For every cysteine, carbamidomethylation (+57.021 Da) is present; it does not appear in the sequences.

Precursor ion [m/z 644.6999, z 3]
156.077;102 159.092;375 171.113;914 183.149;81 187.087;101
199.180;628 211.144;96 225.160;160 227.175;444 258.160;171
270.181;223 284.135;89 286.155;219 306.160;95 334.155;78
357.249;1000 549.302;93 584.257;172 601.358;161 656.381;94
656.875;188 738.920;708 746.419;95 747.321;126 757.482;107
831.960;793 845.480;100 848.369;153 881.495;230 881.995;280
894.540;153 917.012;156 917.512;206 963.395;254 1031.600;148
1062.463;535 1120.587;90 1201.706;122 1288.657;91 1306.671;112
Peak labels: {"357.249": "y3+", "757.482": "y7+", "894.540": "y8+", "1031.600": "y9+", "1201.706": "y11+", "601.358": "y11++", "738.920": "y13++", "831.960": "y14++", "881.495": "y15++", "917.012": "y16++", "171.113": "b2+", "270.181": "b3+", "656.381": "y12-H2O++", "656.875": "y12-NH3++", "183.149": "internal IP-CO", "211.144": "internal IP", "258.160": "internal VW-CO", "286.155": "internal VW", "306.160": "internal WF-CO", "334.155": "internal WF", "159.092": "imm(W)", "881.995": "y15++ iso1", "917.512": "y16++ iso1"}
Ranked matches:
- VAVWFQGIHHSISIPLK (high)
Modified residues: none
Error: -0.1 ppm
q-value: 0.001
Precursor neutral mass: 1931.078 Da

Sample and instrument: Experimental condition: organism: Botrytis cinerea; strain: B05.10; material: mycelium; genotype: wild type; medium: YEPD; extract: anti-lactyllysine enriched tryptic peptides. The digesting enzyme was trypsin. Instrument and fragmentation method: Q Exactive HF, HCD.